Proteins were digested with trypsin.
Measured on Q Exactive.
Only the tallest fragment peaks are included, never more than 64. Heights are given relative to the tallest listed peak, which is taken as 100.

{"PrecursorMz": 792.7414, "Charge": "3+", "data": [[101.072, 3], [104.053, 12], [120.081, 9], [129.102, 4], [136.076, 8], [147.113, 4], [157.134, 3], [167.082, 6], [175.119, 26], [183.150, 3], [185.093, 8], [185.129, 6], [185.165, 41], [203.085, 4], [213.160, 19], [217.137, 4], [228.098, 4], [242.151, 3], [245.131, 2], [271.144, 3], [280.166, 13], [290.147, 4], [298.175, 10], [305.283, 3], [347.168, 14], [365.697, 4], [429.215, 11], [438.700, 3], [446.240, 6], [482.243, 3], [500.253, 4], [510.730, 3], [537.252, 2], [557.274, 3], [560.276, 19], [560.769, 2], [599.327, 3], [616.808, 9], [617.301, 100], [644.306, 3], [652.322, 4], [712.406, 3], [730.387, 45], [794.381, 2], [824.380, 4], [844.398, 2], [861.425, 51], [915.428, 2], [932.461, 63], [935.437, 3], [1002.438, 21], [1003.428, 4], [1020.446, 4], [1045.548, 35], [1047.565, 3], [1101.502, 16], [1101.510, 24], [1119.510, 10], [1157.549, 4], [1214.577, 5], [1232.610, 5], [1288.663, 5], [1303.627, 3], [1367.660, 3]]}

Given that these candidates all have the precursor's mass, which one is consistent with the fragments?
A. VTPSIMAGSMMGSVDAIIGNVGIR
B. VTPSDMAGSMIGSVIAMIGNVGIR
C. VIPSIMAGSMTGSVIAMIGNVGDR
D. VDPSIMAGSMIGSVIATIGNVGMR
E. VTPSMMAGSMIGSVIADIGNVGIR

Answer: C

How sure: secure
Peaks accounted for:
104.053 → Imm-M
157.134 → internal IA-CO
167.082 → internal PS-H2O
175.119 → y1
185.093 → internal PS
185.129 → internal IA
185.165 → a2
203.085 → internal MA
213.160 → b2
217.137 → internal IM-CO
245.131 → internal IM
280.166 → internal IPS-H2O
290.147 → y2
298.175 → internal IPS
347.168 → y3
365.697 → y7 2+
429.215 → y4-NH3
446.240 → y4
500.253 → internal PSIMA
557.274 → internal PSIMAG
560.276 → y5
617.301 → y6
712.406 → b7
730.387 → y7
844.398 → y8-NH3
861.425 → y8
915.428 → y9-NH3
932.461 → y9
1045.548 → y10
1232.610 → b13
1288.663 → y13